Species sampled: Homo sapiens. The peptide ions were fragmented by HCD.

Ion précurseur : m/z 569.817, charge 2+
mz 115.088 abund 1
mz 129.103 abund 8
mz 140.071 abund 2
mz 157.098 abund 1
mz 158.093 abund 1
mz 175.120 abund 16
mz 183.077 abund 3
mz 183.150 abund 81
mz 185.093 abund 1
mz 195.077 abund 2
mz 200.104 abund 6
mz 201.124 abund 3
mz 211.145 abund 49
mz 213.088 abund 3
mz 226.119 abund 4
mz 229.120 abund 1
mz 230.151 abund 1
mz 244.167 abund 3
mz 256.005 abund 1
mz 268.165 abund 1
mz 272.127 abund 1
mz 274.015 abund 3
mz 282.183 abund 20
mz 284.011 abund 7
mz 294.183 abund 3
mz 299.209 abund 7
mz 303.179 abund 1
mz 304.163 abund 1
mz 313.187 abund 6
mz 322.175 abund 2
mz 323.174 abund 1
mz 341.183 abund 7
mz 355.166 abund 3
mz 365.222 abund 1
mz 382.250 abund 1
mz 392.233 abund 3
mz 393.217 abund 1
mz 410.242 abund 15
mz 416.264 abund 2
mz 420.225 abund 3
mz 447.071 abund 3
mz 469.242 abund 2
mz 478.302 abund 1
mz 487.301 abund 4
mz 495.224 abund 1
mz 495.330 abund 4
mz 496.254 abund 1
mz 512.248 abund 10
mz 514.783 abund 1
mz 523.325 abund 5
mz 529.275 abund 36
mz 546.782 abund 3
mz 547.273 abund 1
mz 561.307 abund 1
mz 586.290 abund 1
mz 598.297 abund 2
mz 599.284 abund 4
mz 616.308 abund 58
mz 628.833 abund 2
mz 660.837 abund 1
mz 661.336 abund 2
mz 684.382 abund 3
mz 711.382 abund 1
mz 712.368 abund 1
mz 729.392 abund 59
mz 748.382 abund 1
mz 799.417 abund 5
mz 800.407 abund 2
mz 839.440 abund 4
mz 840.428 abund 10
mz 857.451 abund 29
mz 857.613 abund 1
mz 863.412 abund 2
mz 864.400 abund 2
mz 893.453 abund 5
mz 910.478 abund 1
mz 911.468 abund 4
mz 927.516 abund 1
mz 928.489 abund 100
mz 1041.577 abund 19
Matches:
- PLAQLSPQER 99%
Modifications: none
Elemental formula: C49H83N15O16
Monoisotopic mass: 1137.6142 Da
Source protein: Signal transducer and activator of transcription 5B (STAT5B, P51692)
Precursor neutral mass: 1137.619 Da
Residues whose order the peaks leave open: P7-Q8
What each peak is: 157.10 -> SP-28 internal, 158.09 -> y1-17, 175.12 -> y1, 183.15 -> a2, 185.09 -> SP internal, 200.10 -> AQ internal, 201.12 -> LS internal, 211.15 -> b2, 226.12 -> PQ internal, 282.18 -> b3, 304.16 -> y2, 313.19 -> LAQ internal, 355.17 -> PQE internal, 382.25 -> a4, 392.23 -> b4-18, 393.22 -> b4-17, 410.24 -> b4, 420.23 -> y7-18^2, 495.33 -> a5, 512.25 -> y4-17, 523.33 -> b5, 529.28 -> y4, 561.31 -> prec-17^2, 598.30 -> y5-18, 599.28 -> y5-17, 616.31 -> y5, 711.38 -> y6-18, 712.37 -> y6-17, 729.39 -> y6, 839.44 -> y7-18, 840.43 -> y7-17, 857.45 -> y7, 910.48 -> y8-18, 911.47 -> y8-17, 928.49 -> y8, 1041.58 -> y9